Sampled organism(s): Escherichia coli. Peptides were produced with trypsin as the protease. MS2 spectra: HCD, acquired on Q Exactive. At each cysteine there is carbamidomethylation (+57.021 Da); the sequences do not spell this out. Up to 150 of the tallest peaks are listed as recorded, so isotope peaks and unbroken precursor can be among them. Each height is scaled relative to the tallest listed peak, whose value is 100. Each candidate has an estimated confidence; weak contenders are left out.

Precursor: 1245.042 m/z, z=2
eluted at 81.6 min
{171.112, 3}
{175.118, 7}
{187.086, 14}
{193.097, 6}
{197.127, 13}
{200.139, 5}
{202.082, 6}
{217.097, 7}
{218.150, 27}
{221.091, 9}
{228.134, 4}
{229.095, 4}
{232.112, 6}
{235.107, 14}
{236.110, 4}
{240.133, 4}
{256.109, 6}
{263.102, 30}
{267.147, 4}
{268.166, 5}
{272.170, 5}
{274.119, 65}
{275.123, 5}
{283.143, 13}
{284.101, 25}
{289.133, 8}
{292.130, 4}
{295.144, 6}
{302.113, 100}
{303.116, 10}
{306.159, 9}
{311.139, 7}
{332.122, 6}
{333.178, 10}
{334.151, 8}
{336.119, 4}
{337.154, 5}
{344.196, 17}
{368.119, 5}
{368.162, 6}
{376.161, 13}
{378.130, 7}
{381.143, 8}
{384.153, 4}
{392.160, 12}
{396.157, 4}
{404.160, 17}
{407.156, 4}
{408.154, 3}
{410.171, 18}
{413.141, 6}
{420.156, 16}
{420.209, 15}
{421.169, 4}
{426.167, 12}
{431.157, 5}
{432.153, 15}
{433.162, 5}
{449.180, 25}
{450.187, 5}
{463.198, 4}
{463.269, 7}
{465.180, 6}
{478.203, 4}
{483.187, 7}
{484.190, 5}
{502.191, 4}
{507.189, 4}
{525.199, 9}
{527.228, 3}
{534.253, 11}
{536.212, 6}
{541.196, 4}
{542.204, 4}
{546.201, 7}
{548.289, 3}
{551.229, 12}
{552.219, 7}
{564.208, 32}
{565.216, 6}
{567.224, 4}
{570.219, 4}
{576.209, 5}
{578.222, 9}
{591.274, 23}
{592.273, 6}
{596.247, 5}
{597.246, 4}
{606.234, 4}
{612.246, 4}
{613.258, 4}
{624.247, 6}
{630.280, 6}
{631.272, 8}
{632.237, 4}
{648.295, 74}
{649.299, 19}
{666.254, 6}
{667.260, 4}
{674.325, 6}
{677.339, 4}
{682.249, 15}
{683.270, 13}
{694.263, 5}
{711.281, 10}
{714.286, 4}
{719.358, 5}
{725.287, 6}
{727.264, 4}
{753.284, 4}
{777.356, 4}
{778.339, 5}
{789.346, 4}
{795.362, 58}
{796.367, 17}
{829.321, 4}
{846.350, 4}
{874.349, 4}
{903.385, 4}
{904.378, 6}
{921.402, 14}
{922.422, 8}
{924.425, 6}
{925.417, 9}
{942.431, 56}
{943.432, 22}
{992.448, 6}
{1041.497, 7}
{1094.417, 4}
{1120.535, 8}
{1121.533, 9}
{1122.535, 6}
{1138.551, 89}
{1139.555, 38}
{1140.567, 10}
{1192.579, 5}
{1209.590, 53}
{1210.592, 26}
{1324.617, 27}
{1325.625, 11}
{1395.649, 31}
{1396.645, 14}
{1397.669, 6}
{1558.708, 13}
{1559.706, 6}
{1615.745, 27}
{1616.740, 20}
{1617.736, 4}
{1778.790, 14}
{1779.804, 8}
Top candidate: DWFDFYGYADAPVFFGGNSDAK
P(correct): 99%
Competing matches: none
PTMs: none
Chemical formula: C119H149N25O35
Explained intensity: 75%
Bonds covered: 19 of 21
Protein's organism: Escherichia coli
Stretches of unproven order: D1-W2, A21-K22
Ions assigned: y2 at 218.150, y3 at 333.178, y4 at 420.209, y5 at 534.253, y6 at 591.274, y7 at 648.295, y8 at 795.362, y9 at 942.431, y10 at 1041.497, y11 at 1138.551, y12 at 1209.590, y13 at 1324.617, y14 at 1395.649, y15 at 1558.708, y16 at 1615.745, y17 at 1778.790, b2 at 302.113, b3 at 449.180, b4 at 564.208, b5 at 711.281, b6 at 874.349, b8 at 1094.417, y2-H2O at 200.139, y7-H2O at 630.280, y7-NH3 at 631.272, y8-H2O at 777.356, y8-NH3 at 778.339, y9-H2O at 924.425, y9-NH3 at 925.417, y11-H2O at 1120.535, y11-NH3 at 1121.533, y12-NH3 at 1192.579, b2-H2O at 284.101, b4-H2O at 546.201, a2 at 274.119, a4 at 536.212, a6 at 846.350, YG-CO internal at 193.097, PV internal at 197.127, NS internal at 202.082, YG internal at 221.091, GGN internal at 229.095, YA internal at 235.107, FD internal at 263.102, FF-CO internal at 267.147, APV internal at 268.166, FY-CO internal at 283.143, GYA internal at 292.130, FF internal at 295.144, FY internal at 311.139, PVF internal at 344.196, FYG internal at 368.162, FGGN internal at 376.161, YGY internal at 384.153, GYAD internal at 407.156, FDF internal at 410.171, YADA internal at 421.169, DFY internal at 426.167, DFYG internal at 483.187, PVFFG internal at 548.289, WFDF internal at 596.247, YA internal isotope at 236.110, a2 isotope at 275.123, b2 isotope at 303.116, b3 isotope at 450.187, DFYG internal isotope at 484.190, b4 isotope at 565.216, y6 isotope at 592.273, WFDF internal isotope at 597.246, y7 isotope at 649.299, y8 isotope at 796.367, y9 isotope at 943.432, y11-NH3 isotope at 1122.535, y11 isotope at 1139.555, y11 2nd isotope at 1140.567, y12 isotope at 1210.592, y13 isotope at 1325.625, y14 isotope at 1396.645, y15 isotope at 1559.706, y16 isotope at 1616.740, y16 2nd isotope at 1617.736, y17 isotope at 1779.804